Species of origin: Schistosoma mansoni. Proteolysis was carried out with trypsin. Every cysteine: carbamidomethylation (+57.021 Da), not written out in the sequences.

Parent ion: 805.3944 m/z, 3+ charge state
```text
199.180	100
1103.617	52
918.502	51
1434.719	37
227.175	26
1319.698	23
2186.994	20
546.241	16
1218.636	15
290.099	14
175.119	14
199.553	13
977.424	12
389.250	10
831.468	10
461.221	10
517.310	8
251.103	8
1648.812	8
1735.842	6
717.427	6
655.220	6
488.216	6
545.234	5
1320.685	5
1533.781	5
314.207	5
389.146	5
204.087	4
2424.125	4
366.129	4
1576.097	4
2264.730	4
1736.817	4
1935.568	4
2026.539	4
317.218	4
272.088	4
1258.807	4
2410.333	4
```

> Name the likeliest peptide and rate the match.
1. LISSDYSDVDTDGKSNSLQTIR, 99%

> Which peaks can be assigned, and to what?
175.119 → y1
199.180 → a2
227.175 → b2
251.103 → int(YS)
272.088 → int(SSD-H2O)
290.099 → int(SSD)
314.207 → b3
366.129 → int(SDY)
389.250 → y3
517.310 → y4
717.427 → y6
831.468 → y7
918.502 → y8
1103.617 → y10
1218.636 → y11
1319.698 → y12
1434.719 → y13
1533.781 → y14
1648.812 → y15
1735.842 → y16